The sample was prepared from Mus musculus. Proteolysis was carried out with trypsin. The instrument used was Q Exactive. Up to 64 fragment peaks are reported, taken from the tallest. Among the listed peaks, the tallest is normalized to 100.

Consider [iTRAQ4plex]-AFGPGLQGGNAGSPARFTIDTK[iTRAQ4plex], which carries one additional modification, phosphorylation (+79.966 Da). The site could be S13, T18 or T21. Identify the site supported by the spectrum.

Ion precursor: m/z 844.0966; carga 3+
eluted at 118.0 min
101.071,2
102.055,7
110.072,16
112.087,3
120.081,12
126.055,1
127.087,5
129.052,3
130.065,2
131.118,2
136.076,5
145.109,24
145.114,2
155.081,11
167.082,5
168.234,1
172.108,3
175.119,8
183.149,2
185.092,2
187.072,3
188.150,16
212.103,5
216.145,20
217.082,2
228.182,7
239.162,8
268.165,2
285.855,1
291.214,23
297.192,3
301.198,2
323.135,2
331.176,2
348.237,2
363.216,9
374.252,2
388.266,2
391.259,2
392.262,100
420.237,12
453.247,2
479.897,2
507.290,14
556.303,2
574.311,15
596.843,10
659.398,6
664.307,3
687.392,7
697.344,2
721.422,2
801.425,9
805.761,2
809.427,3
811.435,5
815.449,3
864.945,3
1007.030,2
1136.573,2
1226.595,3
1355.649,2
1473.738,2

Take y(9)^2 at 596.843 and y(5) at 721.422: this evidence fits S13 and not T18. The evidence from y(2) at 392.262, y(3) at 507.290 and y(9)^2 at 596.843 fits S13 and not T21. [iTRAQ4plex]-AFGPGLQGGNAGS[Phospho]PARFTIDTK[iTRAQ4plex], modified at S13.

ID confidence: 0.99
Peak assignments:
101.071 Imm-Q
112.087 Imm-R-17
120.081 Imm-F
127.087 internal-GP-28
145.109 cleaved tag
155.081 internal-GP
188.150 a(1)
212.103 internal-GPG
216.145 b(1)
217.082 internal-DT
268.165 internal-PGL
291.214 y(1)
363.216 b(2)
374.252 y(2)-18
392.262 y(2)
420.237 b(3)
453.247 internal-PGLQG
507.290 y(3)
556.303 b(5)-18
574.311 b(5)
596.843 y(9)^2
659.398 a(6)
687.392 b(6)
721.422 y(5)
809.427 y(15)-98^2
811.435 precursor-98^3
815.449 b(7)
1007.030 y(19)-98^2